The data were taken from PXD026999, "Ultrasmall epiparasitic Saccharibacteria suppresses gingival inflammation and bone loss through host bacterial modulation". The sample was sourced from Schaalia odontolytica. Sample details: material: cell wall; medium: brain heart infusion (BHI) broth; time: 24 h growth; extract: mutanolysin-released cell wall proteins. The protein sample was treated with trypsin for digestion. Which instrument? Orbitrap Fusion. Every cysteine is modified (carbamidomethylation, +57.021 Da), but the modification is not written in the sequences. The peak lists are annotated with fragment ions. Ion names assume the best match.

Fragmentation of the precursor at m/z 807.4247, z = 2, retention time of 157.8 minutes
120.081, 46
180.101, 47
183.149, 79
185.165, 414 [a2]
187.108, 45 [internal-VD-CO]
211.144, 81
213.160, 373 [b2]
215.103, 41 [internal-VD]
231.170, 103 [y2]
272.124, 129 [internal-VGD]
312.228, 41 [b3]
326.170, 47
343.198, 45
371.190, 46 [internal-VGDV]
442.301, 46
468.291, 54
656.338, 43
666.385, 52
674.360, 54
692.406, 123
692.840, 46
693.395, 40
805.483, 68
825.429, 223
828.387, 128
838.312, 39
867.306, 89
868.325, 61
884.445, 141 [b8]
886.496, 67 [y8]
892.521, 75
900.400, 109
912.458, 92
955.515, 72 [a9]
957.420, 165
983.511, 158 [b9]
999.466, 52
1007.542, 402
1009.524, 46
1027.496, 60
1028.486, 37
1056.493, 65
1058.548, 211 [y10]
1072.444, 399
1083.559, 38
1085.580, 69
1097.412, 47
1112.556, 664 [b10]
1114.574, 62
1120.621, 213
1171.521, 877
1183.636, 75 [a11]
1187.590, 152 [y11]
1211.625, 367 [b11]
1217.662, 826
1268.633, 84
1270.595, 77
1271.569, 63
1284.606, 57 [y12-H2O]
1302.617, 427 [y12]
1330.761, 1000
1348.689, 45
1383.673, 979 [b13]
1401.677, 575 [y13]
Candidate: VIVDEGDRVEVGDVL
Probability correct: 99%
Modifications: none; Chemical formula: C69H116N18O26; Theoretical neutral mass: 1612.8308 Da; Precursor error: +2.5 ppm; Share of listed intensity explained: 45%; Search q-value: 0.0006; Source protein: DNA-directed RNA polymerase subunit beta (rpoB, A0A0V8RY46); Position in protein: 669-683; Protein's organism: Schaalia odontolytica; Observed mass: 1612.835 Da